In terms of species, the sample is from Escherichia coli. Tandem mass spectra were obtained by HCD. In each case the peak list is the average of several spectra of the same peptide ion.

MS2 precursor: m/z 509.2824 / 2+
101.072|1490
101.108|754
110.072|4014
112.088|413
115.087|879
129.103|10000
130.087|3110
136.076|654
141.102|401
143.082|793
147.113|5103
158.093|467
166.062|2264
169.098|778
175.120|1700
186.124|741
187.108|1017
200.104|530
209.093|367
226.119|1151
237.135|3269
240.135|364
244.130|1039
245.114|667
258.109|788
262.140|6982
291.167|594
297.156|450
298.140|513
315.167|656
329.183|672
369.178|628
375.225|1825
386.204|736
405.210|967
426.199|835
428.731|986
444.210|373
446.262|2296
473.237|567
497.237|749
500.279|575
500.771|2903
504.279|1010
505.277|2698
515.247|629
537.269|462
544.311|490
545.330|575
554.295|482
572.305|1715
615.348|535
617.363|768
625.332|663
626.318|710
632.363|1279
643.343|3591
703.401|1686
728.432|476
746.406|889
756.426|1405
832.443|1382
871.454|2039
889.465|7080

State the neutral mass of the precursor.
1016.550 Da, which is the difference m/z − 1.00728 multiplied by 2.

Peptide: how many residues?
10 residues.

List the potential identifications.
KGEASVAIDK
Confidence in the match: 99%

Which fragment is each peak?
147.11 (y1+ +K), 262.14 (y2+ +D), 375.23 (y3+ +I), 446.26 (y4+ +A), 545.33 (y5+ +V), 632.36 (y6+ +S), 703.40 (y7+ +A), 832.44 (y8+ +E), 889.47 (y9+ +G), 186.12 (b2+ +KG), 315.17 (b3+ +E), 386.20 (b4+ +A), 473.24 (b5+ +S), 572.31 (b6+ +V), 643.34 (b7+ +A), 756.43 (b8+ +I), 871.45 (b9+ +D), 129.10 (y1-H2O+), 130.09 (y1-NH3+), 244.13 (y2-H2O+), 245.11 (y2-NH3+), 169.10 (b2-NH3+), 297.16 (b3-H2O+), 298.14 (b3-NH3+), 369.18 (b4-NH3+), 554.30 (b6-H2O+), 625.33 (b7-H2O+), 626.32 (b7-NH3+), 101.11 (a1+), 544.31 (a6+), 615.35 (a7+), 728.43 (a8+), 500.28 (precursor-H2O++), 500.77 (precursor-NH3++), 187.11 (internal SV), 258.11 (internal GEA), 329.18 (internal ASVA)

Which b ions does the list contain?
b2, b3, b4, b5, b6, b7, b8 and b9.

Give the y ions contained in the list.
y1, y2, y3, y4, y5, y6, y7, y8 and y9.

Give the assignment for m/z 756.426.
m/z 756.426 corresponds to b8+, i.e. the first 8 residues (KGEASVAI), charge 1+.